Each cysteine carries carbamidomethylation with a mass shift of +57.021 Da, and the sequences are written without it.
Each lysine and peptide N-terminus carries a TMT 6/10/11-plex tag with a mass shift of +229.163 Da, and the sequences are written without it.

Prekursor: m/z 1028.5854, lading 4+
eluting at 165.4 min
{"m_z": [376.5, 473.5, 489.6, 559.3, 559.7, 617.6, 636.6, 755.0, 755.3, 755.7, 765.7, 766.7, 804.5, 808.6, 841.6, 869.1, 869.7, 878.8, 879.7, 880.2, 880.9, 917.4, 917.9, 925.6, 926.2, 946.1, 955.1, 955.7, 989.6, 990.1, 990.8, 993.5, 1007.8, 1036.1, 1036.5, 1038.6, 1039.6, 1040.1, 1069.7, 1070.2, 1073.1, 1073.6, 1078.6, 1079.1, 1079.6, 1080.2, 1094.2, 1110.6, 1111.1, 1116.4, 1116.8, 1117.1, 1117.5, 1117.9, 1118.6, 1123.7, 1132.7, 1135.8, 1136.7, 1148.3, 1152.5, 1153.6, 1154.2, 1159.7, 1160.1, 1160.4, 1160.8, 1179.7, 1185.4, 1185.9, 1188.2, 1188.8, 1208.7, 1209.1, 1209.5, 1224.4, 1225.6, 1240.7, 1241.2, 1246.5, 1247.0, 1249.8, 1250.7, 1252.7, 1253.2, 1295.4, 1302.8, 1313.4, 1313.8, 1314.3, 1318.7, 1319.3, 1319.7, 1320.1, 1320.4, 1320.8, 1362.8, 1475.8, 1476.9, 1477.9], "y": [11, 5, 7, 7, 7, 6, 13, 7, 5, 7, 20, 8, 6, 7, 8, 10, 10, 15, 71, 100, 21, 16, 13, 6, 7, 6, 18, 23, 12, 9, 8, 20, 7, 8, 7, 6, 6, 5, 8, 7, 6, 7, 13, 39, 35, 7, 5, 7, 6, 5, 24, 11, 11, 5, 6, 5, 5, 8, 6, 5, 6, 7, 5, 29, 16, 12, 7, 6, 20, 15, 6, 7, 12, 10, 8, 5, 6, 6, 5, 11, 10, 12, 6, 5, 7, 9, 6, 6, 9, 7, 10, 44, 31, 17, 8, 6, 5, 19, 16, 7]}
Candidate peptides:
#1 DVDNAYMIKVELQSKVDLLNQEIEFLK: 0.99
Calculated mass: 4110.3098 Da; Mass error: +0.7 ppm; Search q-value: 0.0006; From protein: Keratin, type II cytoskeletal 2 epidermal (KRT2, P35908); Protein's organism: Homo sapiens; Order taken from the database: D1-D3, N4-M7, I8-V16
Peak annotations:
- 376.5: y1
- 489.6: y2
- 559.3: b3
- 636.6: y3
- 765.7: y4
- 766.7: y4+i
- 841.6: b16(3+)
- 878.8: y5
- 879.7: b17(3+)
- 955.1: b19(3+)
- 989.6: b13(2+) or y6-H2O
- 1007.8: y6
- 1038.6: b7
- 1079.1: b22(3+)
- 1116.8: b23(3+)
- 1135.8: y7
- 1136.7: y7+i
- 1159.7: b24(3+)
- 1185.4: y24(3+)
- 1208.7: b25(3+)
- 1246.5: b26(3+)
- 1249.8: y8
- 1250.7: y8+i
- 1318.7: b17(2+)
- 1362.8: y9
- 1475.8: y10
- 1476.9: y10+i

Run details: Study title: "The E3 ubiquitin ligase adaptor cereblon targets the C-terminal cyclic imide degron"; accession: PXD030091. The study covers Homo sapiens and Bos taurus. Recorded for this sample: material: eye lens; extract: tryptic peptides, high-pH reversed-phase fraction; fraction: 4. Protein digestion was performed with trypsin. The instrument in this experiment was Orbitrap Fusion Lumos; ions were fragmented by CID. The fragment scans are low resolution (about ±0.5 m/z).